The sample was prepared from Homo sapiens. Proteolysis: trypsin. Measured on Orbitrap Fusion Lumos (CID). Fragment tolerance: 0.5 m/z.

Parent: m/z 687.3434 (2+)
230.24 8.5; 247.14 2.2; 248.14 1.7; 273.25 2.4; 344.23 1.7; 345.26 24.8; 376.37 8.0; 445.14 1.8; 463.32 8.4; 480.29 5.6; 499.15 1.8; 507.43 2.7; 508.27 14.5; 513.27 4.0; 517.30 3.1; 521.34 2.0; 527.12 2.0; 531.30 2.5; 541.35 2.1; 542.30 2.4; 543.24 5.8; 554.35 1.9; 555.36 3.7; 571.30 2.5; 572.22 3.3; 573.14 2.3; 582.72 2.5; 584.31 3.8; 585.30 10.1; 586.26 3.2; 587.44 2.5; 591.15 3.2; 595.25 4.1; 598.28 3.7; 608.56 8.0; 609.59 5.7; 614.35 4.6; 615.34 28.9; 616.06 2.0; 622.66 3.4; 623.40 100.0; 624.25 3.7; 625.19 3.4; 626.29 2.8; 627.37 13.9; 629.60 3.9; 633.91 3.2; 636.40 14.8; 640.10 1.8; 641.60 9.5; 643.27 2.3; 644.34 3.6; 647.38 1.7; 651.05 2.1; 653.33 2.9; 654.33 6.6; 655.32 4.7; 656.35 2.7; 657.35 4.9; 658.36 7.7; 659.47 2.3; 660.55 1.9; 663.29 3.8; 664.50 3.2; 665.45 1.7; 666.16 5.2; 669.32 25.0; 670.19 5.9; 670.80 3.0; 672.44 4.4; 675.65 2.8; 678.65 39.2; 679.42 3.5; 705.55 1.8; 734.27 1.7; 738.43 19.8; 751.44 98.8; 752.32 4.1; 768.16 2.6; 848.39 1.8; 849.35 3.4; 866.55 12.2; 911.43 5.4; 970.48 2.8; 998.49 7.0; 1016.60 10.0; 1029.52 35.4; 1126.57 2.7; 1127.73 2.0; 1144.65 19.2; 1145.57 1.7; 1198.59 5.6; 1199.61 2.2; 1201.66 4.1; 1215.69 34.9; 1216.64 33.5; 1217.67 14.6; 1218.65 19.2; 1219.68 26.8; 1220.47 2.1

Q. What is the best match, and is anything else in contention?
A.
  [+229.1629]-DYQDC[+57.0215]SK[+229.1629]: near certain

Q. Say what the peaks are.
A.
mz,ion
345.26,b1
376.37,y1
463.32,y2
480.29,a2
508.27,b2
623.40,y3
624.25,y3 iso1
636.40,b3
678.65,prec-H2O^2
738.43,y4
751.44,b4
752.32,b4 iso1
866.55,y5
911.43,b5
970.48,a6
998.49,b6
1029.52,y6